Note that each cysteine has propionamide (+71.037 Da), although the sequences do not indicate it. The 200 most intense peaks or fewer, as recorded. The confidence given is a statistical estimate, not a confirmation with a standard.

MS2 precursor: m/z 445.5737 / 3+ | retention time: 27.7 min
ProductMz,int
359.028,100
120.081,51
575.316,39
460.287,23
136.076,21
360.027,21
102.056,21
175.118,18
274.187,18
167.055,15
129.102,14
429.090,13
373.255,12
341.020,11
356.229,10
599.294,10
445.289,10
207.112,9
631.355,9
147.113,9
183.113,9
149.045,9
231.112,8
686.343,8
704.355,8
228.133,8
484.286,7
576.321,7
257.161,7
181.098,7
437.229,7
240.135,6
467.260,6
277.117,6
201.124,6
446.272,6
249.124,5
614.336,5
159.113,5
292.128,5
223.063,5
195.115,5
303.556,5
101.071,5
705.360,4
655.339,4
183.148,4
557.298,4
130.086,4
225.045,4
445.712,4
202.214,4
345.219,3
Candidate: KQVQFEDSVVR
Match confidence: very high
Modified residues: none; Formula: C58H95N17O19; Calculated monoisotopic mass: 1333.6990 Da; Precursor error: +0.2 ppm; Cleavages seen: 9 of 10; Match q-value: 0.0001; From protein: Transmembrane protein 72 (TMEM72, A0A3Q1M5J2); Position in protein: 219-229; Order taken from the database: K1-Q2
Labelled peaks: 101.071 (immonium Q), 102.056 (immonium E), 120.081 (b2-H2O²⁺), 175.118 (y1), 240.135 (b2-NH3), 257.161 (b2), 274.187 (y2), 356.229 (b3), 373.255 (y3), 460.287 (y4), 467.260 (b4-NH3), 484.286 (b4), 557.298 (y5-H2O), 575.316 (y5), 576.321 (y5 13C), 631.355 (b5), 686.343 (y6-H2O), 704.355 (y6), 705.360 (y6 13C)

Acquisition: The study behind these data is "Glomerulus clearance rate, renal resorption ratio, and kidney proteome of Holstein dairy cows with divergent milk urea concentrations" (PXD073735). Sample from Bos taurus. Recorded for this sample: strain: German Holstein; material: kidney cortex and medulla; medium: total mixed ration, 15% crude protein. Digestion of the proteins employed trypsin. Note that the instrument was Q Exactive HF.